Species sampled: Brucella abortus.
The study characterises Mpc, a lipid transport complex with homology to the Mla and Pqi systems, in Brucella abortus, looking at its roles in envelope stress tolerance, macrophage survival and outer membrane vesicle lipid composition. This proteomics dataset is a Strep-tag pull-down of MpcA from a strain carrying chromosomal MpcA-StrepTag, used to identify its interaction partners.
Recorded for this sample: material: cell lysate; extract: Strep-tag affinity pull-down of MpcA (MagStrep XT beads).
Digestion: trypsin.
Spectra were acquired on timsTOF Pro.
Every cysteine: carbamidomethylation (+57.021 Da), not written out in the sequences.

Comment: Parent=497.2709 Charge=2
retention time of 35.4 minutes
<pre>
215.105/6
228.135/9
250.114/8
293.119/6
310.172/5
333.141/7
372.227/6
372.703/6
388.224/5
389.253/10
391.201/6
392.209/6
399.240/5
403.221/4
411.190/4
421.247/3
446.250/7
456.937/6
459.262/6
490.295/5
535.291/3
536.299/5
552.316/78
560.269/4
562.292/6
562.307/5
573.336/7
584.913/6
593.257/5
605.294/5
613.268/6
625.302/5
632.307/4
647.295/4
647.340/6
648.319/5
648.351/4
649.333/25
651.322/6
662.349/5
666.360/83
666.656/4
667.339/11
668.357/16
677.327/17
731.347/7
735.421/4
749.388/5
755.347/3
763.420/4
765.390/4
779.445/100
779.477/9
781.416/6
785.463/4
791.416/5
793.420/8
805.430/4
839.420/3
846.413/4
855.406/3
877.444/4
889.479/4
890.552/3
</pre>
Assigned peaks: y3 +ITR at 389.25; y4 +Y at 552.32; y5 +N at 666.36; y6 +L at 779.45; b2 +DV at 215.11; b5 +LNY at 605.29; y3-NH3 at 372.23; y4-NH3 at 535.29; y5-H2O at 648.35; y5-NH3 at 649.33; internal LN at 228.14; internal LNY at 391.20
Putative peptide: DVLNYITR
Estimated confidence: 0.99
Mods: none | Chemical formula: C44H72N12O14 | Calculated monoisotopic mass: 992.5291 Da | Error: -1.9 ppm | Explained intensity: 53% | From protein: CBS domain protein (BruAb1_2130, Q57AA8) | Protein positions: 113-120 | Protein's organism: Brucella abortus | Neutral mass: 992.527 Da | Residues whose order the peaks leave open: D1-V2, I6-R8